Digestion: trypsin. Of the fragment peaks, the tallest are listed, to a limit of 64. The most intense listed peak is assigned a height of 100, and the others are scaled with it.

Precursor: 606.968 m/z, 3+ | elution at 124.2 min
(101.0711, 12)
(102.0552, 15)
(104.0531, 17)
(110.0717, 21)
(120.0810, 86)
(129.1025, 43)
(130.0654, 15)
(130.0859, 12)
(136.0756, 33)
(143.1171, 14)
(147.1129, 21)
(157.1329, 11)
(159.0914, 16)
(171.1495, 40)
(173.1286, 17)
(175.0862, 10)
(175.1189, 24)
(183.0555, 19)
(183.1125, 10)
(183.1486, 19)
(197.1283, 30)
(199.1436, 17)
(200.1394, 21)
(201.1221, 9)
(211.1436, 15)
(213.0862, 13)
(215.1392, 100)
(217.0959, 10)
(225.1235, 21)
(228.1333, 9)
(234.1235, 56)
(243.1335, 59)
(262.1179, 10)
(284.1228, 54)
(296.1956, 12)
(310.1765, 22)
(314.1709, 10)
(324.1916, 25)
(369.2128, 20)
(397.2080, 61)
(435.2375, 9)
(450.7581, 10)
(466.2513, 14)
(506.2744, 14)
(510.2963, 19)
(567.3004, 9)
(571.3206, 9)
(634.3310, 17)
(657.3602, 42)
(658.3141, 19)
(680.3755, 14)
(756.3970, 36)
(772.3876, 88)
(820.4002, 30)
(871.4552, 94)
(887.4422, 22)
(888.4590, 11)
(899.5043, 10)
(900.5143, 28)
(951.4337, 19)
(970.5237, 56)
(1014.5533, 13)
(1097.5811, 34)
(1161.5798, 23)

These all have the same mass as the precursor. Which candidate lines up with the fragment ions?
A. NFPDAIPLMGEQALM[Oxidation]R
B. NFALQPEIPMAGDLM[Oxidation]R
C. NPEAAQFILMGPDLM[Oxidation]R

Candidate A, NFPDAIPLMGEQALM[Oxidation]R. How many b and y ions match? 9 for A, 3 for B and 2 for C.

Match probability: 99%
Explained peaks: 101.0711 is immonium Q; 102.0552 is immonium E; 104.0531 is immonium M; 120.0810 is immonium F; 175.1189 is y1; 234.1235 is a2; 262.1179 is b2; 435.2375 is y3; 506.2744 is y4; 634.3310 is y5; 658.3141 is b6; 756.3970 is y7-CH4SO; 820.4002 is y7; 887.4422 is y8-CH4SO; 951.4337 is y8; 1097.5811 is y10-CH4SO; 1161.5798 is y10
Another precursor seems to contribute: ELVVDFLSYK [z=2] - 147.1129 is y1; 243.1335 is b2; 310.1765 is y2; 397.2080 is y3; 657.3602 is y5; 772.3876 is y6; 871.4552 is y7; 970.5237 is y8